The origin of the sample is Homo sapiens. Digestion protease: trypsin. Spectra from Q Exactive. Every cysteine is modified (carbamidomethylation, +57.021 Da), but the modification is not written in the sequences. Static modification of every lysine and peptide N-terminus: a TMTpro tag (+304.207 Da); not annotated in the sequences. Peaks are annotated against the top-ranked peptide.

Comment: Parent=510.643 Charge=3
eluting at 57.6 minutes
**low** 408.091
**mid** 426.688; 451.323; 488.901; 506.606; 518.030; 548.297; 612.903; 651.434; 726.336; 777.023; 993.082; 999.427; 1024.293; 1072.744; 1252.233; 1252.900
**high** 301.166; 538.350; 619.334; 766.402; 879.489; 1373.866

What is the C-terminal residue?
K, lysine.

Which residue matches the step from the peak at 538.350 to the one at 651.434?
Spacing 113.084 -> leucine or isoleucine (L/I), residue mass 113.084.

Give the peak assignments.
451.323  y1+
538.350  y2+
548.297  b2+
619.334  b3+
651.434  y3+
766.402  b4+
879.489  b5+

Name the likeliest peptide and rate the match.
{"QDAFLLSK": "secure, 99%"}

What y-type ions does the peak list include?
y1, y2 and y3.

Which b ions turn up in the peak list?
b2, b3, b4 and b5.